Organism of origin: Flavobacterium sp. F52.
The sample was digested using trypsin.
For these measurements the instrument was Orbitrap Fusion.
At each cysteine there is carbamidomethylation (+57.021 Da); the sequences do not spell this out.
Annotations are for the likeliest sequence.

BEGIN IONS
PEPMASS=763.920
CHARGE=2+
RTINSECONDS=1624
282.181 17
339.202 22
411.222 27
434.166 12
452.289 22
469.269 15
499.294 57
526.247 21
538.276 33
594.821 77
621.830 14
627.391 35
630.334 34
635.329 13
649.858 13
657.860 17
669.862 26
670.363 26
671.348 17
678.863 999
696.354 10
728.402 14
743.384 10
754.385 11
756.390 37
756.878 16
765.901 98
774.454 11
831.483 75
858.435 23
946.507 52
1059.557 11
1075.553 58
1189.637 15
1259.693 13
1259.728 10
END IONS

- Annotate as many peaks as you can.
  {"499.294": "y_4", "627.391": "y_5", "774.454": "y_6", "831.483": "y_7", "946.507": "y_8", "1075.553": "y_9", "538.276": "y_9(2+)", "594.821": "y_10(2+)", "1259.693": "y_11", "630.334": "y_11(2+)", "678.863": "y_12(2+)", "728.402": "y_13(2+)", "339.202": "b_4", "452.289": "b_5", "696.354": "b_7", "621.830": "y_11-NH3(2+)", "669.862": "y_12-H2O(2+)", "670.363": "y_12-NH3(2+)", "282.181": "internal-PAI", "411.222": "internal-PAIE", "526.247": "internal-PAIED"}

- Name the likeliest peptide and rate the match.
  #1 AVPAIEDGFKPVQR (0.99)